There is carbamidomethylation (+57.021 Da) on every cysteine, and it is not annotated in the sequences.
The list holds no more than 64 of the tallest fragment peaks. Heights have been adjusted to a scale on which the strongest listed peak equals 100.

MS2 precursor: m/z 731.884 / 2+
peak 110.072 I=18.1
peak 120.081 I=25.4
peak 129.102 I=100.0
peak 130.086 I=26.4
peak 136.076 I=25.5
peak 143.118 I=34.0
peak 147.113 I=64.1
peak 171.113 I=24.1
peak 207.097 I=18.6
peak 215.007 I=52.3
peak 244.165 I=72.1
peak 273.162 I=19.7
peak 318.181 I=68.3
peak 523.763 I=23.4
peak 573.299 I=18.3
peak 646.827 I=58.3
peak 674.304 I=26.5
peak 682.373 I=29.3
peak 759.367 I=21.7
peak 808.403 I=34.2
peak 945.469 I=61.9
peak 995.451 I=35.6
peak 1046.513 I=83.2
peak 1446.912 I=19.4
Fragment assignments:
110.072,H immonium
120.081,F immonium
129.102,y1-H2O
130.086,y1-NH3
143.118,a2
147.113,y1
171.113,b2
318.181,b3
523.763,y10++
573.299,y11++
646.827,y12++
808.403,y8
945.469,y9
1046.513,y10
Possible sequences:
  AVFVTHSESSTGLK: good
Explained intensity: 67%
Bonds covered: 6 of 13
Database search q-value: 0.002
Precursor neutral mass: 1461.753 Da
Residues whose order the peaks leave open: A1-V2, S7-L13

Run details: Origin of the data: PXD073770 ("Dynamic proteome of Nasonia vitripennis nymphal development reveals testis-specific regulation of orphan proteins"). organism=Nasonia vitripennis. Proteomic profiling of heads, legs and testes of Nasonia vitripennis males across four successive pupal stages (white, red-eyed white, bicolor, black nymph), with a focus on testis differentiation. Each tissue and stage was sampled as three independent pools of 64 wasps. Peptides were generated by digestion with trypsin. The instrument used was Q Exactive HF.